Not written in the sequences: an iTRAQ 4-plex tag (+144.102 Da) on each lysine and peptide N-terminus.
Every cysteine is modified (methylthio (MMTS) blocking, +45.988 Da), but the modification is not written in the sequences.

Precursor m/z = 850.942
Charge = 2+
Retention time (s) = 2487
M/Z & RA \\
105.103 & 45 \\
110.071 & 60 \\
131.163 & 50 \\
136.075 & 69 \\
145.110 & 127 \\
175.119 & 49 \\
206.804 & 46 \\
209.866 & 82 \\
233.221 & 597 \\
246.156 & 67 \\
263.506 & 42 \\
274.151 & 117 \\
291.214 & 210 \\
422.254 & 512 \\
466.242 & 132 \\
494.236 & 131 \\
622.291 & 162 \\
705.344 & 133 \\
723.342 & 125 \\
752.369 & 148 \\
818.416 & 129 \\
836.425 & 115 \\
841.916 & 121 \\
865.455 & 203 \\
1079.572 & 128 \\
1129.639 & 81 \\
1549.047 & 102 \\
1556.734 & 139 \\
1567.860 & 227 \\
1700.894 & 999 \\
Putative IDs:
1) EGYQTLLNTDMK: almost certain, 99%
Calculated mass: 1699.8695 Da; Residues the ladder does not order: G2-Y3, N8-D10
Labelled peaks: 136.075 -> Y immonium; 145.110 -> cleaved tag; 246.156 -> a1; 274.151 -> b1; 291.214 -> y1; 422.254 -> y2; 466.242 -> a3; 494.236 -> b3; 622.291 -> b4; 723.342 -> b5; 752.369 -> y5; 818.416 -> b6-18; 836.425 -> b6; 865.455 -> y6

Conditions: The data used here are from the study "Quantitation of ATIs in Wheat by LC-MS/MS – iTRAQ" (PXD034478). Organisms in this study: Triticum aestivum and Triticum turgidum subsp. durum. Digestion enzyme: trypsin. Note that the instrument was Q Exactive HF.